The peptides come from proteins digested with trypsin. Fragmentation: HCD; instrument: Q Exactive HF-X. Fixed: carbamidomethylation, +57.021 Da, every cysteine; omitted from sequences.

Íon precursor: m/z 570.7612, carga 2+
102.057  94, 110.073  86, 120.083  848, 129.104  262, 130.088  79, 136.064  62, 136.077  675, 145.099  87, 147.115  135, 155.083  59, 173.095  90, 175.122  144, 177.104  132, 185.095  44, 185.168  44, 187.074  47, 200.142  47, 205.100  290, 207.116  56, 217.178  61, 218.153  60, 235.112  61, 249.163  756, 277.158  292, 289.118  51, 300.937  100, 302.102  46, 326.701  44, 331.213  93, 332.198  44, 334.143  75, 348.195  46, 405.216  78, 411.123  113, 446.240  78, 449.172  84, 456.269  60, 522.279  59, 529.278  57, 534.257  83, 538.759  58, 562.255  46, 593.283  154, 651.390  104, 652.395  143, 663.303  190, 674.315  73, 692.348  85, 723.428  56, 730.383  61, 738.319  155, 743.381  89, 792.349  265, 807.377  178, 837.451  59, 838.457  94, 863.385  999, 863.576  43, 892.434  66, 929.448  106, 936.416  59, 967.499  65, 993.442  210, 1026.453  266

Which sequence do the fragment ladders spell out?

Charge 2+ and m/z 570.7612 put the neutral mass of the precursor at 1139.508 Da.

The y series goes from the C-terminus, and its starting value is water plus a proton (19.018):
y1 147.115: +128.097 = K
y2 218.153: +71.038 = A
y3 332.198: +114.045 = N
y4 446.240: +114.042 = N
y5 593.283: +147.043 = M(+15.99)
y6 692.348: +99.065 = V
y7 807.377: +115.029 = D
y8 936.416: +129.039 = E
y9 993.442: +57.026 = G
From the final y ion to the whole peptide (MH+): 147.07 = F

b ladder, starting at 1.007 for a proton, read from the N-terminus:
b2 205.100: +204.093 = maybe F + G; order not shown
b3 334.143: +129.043 = E
b4 449.172: +115.029 = D

The spectrum matches FGEDVM[+15.9949]NNAK, whose calculated mass is 1139.492 Da.

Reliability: secure, 99%
Peak labels: 147.115 [y1] | 218.153 [y2] | 332.198 [y3] | 446.240 [y4] | 593.283 [y5] | 692.348 [y6] | 807.377 [y7] | 936.416 [y8] | 993.442 [y9] | 205.100 [b2] | 334.143 [b3] | 449.172 [b4] | 129.104 [y1-H2O] | 130.088 [y1-NH3] | 200.142 [y2-H2O] | 529.278 [y5-CH4SO] | 743.381 [y7-CH4SO] | 929.448 [y9-CH4SO] | 177.104 [a2] | 538.759 [precursor-CH4SO^2] | 302.102 [internal GED] | 102.057 [imm E] | 120.083 [imm F]